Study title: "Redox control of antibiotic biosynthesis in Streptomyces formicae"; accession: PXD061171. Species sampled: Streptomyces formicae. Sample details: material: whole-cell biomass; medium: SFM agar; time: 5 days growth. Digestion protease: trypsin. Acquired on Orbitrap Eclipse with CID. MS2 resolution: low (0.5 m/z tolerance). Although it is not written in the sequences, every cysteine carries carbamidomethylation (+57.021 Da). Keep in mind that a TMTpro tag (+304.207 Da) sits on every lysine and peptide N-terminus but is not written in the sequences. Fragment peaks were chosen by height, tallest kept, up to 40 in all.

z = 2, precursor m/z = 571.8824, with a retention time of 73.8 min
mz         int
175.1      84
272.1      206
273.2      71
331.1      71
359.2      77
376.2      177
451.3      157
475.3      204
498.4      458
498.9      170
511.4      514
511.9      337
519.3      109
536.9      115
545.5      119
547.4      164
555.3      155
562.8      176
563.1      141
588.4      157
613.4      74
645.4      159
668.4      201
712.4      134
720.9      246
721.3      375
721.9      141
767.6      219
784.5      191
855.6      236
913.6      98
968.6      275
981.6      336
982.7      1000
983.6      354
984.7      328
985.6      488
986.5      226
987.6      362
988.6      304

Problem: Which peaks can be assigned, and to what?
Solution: 175.1 y_1 +R, 498.4 y_4 +PIL, 555.3 y_5 +G, 668.4 y_6 +L, 767.6 y_7 +V, 376.2 b_1 +A, 475.3 b_2 +V, 588.4 b_3 +L, 645.4 b_4 +G, 855.6 b_6 +PI, 968.6 b_7 +L, 562.8 p-H2O++

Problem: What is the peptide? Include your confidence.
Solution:
- AVLGPILR (0.99)

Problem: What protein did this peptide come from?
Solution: 1-acyl-sn-glycerol-3-phosphate acyltransferase (J4032_23605, A0ABY3WN49), residues 39 to 46; the same sequence is also encoded elsewhere (other genes: 1).

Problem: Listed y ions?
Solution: y1, y4, y5, y6 and y7.